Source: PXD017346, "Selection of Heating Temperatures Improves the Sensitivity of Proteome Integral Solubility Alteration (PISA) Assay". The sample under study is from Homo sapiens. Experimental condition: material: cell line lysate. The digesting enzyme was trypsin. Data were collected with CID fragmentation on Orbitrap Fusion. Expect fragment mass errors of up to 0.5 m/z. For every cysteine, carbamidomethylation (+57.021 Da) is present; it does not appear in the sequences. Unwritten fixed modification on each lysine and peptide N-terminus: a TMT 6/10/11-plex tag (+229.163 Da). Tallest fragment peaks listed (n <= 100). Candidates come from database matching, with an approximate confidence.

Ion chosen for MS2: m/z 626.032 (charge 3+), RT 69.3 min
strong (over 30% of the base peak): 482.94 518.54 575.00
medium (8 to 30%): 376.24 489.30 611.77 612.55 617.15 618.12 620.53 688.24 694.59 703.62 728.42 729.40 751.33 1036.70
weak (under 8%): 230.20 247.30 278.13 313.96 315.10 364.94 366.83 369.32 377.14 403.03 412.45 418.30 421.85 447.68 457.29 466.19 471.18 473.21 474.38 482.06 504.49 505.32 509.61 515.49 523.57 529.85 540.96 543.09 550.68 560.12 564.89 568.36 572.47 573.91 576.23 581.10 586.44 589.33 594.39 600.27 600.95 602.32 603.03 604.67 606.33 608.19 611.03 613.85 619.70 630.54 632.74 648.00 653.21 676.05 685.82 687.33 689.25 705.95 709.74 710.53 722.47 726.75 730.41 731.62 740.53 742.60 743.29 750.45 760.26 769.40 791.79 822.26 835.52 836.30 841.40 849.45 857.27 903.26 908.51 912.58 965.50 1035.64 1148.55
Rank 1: CANLFEALVGT[-18.0106]LK (confidence 90%)
Modifications: dehydration on T11; Elemental formula: C80[13C]8H144N18[15N]2O22S; Monoisotopic mass: 1875.0694 Da; Organism: Homo sapiens; Measured neutral mass: 1875.074 Da; Order not fixed by the main ion series: C1-L4, V9-G10
Annotation: 518.54 -> b(7)^2 | 575.00 -> b(8)^2 | 482.94 -> b(6)^2 | 751.33 -> b(12)^2 | 728.42 -> y(5) | 694.59 -> b(11)^2 | 376.24 -> y(1) | 489.30 -> y(2) | 729.40 -> y(5) iso1 | 688.24 -> b(4) | 572.47 -> y(3) | 1148.55 -> b(8) | 912.58 -> y(7) | 835.52 -> b(5) | 377.14 -> y(1) iso1